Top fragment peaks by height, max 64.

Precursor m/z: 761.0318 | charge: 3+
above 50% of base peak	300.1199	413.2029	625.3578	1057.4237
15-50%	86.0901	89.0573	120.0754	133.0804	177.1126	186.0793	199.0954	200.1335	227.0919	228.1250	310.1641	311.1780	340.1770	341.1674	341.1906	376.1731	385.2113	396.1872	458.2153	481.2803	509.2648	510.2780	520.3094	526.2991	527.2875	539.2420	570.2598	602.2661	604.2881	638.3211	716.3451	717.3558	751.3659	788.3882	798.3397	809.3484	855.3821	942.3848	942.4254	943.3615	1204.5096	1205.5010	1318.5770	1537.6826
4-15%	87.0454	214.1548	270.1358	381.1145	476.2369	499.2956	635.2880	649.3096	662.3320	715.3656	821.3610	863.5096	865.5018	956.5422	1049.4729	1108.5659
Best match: [+57.0215]-GANLIVLPELFDSGYC[+57.0215]VNDK (75%)
Observed mass: 2280.074 Da
Assigned peaks:
  413.2029 b4+
  300.1199 b3+
  1057.4237 y9+
  625.3578 b6+
  376.1731 y3+
  186.0793 b2+
  526.2991 b5+
  798.3397 y6+
  385.2113 a4+
  458.2153 y4-NH3+
  396.1872 b4-NH3+
  509.2648 b5-NH3+
  1204.5096 y10+
  942.3848 y8+
  855.3821 y7+
  635.2880 y5+
  381.1145 GYC[+57.0215] internal

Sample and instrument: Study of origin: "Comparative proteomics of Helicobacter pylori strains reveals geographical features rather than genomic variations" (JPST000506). Sample details: organism: Helicobacter pylori. The proteins underwent trypsin digestion.